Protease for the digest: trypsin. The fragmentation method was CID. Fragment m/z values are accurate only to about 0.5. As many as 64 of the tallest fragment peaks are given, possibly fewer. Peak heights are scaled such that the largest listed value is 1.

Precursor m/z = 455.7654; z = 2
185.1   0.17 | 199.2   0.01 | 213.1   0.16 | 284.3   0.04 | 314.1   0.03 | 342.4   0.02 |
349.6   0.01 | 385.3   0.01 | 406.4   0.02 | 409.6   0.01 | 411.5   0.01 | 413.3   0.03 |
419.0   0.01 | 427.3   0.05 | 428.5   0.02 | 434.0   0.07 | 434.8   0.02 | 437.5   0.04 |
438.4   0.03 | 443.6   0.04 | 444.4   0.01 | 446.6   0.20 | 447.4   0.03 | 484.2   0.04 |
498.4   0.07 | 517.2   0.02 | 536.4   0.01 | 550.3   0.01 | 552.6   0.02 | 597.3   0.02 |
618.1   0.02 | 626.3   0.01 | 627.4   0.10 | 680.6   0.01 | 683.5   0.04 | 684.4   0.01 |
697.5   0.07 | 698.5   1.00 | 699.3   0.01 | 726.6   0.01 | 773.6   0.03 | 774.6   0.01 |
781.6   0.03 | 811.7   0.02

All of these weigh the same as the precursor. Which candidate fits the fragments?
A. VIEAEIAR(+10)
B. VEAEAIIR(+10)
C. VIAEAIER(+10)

Result: C, VIAEAIER(+10). A count of matched b and y ions gives 10 for A, 5 for B and 15 for C.

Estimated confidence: 0.99
Interpreted peaks: 185.1 [y(1) or a(2)], 213.1 [b(2)], 284.3 [b(3)], 314.1 [y(2)], 413.3 [b(4)], 427.3 [y(3)], 428.5 [y(3) isotope], 446.6 [prec-H2O^2+], 484.2 [b(5)], 498.4 [y(4)], 597.3 [b(6)], 627.4 [y(5)], 698.5 [y(6)], 699.3 [y(6) isotope], 811.7 [y(7)]